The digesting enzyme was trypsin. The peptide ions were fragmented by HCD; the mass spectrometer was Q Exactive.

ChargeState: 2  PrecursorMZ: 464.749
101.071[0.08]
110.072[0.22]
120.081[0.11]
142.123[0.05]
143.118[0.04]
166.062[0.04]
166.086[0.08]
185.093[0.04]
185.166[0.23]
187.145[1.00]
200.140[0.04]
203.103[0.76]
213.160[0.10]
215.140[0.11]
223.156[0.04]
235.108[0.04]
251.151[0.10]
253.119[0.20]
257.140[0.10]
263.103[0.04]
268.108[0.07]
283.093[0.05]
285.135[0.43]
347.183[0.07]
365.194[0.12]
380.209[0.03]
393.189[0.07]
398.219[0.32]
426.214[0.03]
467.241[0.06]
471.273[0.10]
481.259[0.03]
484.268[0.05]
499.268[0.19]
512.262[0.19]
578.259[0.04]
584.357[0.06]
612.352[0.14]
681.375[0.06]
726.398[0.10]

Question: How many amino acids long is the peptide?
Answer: Its length is 8 residues.

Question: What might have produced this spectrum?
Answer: TIFHLNPS
Match confidence: 95%

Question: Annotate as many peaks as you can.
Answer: 203.103: y2 | 215.140: b2 | 499.268: b4 | 612.352: b5 | 726.398: b6 | 185.093: y2-H2O | 481.259: b4-H2O | 187.145: a2 | 471.273: a4 | 584.357: a5 | 223.156: HL-CO internal | 251.151: HL internal | 257.140: FH-CO internal | 285.135: FH internal | 365.194: HLN internal | 398.219: IFH internal | 512.262: FHLN internal | 110.072: immonium H | 120.081: immonium F

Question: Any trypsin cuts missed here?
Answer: None.

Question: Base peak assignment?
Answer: The peak at m/z 187.145 is the ion a2, which here means the first 2 residues (TI), charge 1+, minus CO.